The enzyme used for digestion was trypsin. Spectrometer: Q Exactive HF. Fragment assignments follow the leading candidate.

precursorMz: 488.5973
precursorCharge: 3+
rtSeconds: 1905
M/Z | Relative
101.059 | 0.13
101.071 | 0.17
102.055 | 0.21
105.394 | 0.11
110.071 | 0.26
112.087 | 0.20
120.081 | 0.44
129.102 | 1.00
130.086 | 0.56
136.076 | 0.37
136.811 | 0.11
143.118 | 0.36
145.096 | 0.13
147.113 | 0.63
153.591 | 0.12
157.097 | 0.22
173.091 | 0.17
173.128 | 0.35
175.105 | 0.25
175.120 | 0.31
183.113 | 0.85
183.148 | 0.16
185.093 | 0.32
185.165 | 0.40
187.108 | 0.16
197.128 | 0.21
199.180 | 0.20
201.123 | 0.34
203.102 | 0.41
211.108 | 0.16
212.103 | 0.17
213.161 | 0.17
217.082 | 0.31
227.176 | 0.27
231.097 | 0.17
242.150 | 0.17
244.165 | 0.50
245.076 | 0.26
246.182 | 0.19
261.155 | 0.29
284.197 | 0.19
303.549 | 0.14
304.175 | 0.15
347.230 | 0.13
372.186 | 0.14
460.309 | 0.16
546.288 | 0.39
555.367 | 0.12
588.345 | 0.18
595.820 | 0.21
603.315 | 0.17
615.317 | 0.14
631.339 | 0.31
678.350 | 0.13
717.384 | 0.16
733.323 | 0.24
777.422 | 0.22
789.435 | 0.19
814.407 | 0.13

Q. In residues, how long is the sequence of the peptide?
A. Peptide length = 13 residues.

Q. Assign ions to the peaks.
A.
mz,ion
147.113,y_1
246.182,y_2
347.230,y_3
460.309,y_4
789.435,y_7
546.288,y_9 2+
595.820,y_10 2+
631.339,y_11 2+
203.102,b_2
129.102,y_1-H2O
130.086,y_1-NH3
185.093,b_2-H2O
175.105,a_2

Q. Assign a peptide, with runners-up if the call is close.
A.
- TTAVC(+71.04)KDDVITVK (very high)